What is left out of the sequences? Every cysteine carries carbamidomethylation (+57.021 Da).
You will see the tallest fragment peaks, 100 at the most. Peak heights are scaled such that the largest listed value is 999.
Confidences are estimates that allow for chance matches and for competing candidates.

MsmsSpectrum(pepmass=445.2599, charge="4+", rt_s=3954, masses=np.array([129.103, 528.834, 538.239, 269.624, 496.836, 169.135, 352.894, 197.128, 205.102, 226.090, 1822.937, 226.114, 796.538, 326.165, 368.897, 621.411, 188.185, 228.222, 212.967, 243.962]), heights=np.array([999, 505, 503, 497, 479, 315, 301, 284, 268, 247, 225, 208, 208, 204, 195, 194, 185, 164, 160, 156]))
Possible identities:
- RHDELAPVM(ox)LLRLAK (prob. 90%)
Mass error: +4.1 ppm
Bonds covered: 4 of 14
Source protein: Alpha-fetoprotein-like (LOC110089918, A0A6J0V7Y0)
Protein positions: 364-378
Organism: Pogona vitticeps
Measured neutral mass: 1777.010 Da
Order taken from the database: R1-D3, P7-K15
Assignments: 129.103 = y1-H2O, 528.834 = y9++, 538.239 = b4, 269.624 = b4++, 496.836 = y9-CH4SO++, 352.894 = y9+++, 205.102 = b3++, 326.165 = b5++

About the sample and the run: The study covers Anolis carolinensis and Pogona vitticeps. Sample details: material: back skin. The digestion used trypsin. Tandem mass spectra were obtained on Orbitrap Exploris 480 by means of HCD fragmentation.